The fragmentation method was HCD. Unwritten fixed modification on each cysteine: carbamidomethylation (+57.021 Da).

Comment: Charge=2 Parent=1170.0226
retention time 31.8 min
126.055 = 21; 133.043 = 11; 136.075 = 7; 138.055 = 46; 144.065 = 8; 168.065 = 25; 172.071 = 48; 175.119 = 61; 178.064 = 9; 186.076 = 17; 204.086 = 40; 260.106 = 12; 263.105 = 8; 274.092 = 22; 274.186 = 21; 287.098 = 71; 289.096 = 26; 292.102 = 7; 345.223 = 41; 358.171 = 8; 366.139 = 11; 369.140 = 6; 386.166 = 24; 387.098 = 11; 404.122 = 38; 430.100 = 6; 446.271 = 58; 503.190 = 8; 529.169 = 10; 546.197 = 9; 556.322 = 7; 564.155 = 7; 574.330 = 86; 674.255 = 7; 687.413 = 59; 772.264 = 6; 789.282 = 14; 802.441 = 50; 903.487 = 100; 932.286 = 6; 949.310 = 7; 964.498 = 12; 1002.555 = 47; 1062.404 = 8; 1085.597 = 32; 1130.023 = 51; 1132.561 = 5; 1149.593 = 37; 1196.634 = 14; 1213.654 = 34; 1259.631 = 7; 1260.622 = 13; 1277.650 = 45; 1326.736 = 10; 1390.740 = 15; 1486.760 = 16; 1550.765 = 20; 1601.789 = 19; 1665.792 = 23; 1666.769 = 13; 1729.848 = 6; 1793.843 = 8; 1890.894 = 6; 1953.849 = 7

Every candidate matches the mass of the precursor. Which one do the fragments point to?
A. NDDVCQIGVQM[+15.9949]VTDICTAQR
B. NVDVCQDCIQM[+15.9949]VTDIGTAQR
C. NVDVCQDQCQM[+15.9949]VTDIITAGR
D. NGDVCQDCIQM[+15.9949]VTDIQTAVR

It's D: NGDVCQDCIQM[+15.9949]VTDIQTAVR. Totals of matched b and y ions: 1 for A, 1 for B, 1 for C and 23 for D.

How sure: 99%
Fragment assignments:
ion	m/z
y_1+	175.12
y_2+	274.19
y_3+	345.22
y_4+	446.27
y_5+	574.33
y_6+	687.41
y_7+	802.44
y_8+	903.49
y_9+	1002.56
y_10+	1149.59
y_11+	1277.65
y_12+	1390.74
y_13+	1550.77
y_14+	1665.79
y_15+	1793.84
b_2+	172.07
b_3+	287.10
b_4+	386.17
b_5+	546.20
b_6+	674.26
b_7+	789.28
b_8+	949.31
b_9+	1062.40
y_5-H2O+	556.32
y_10-CH4SO+	1085.60
y_10-NH3+	1132.56
y_11-CH4SO+	1213.65
y_11-H2O+	1259.63
y_11-NH3+	1260.62
y_12-CH4SO+	1326.74
y_13-CH4SO+	1486.76
y_14-CH4SO+	1601.79
y_15-CH4SO+	1729.85
b_4-NH3+	369.14
b_5-NH3+	529.17
b_8-NH3+	932.29
a_4+	358.17
int(VC)	260.11
int(CQ)	289.10
int(CQD)	404.12
int(DVCQ)	503.19
int(CQDC)	564.16
imm(C(cam))	133.04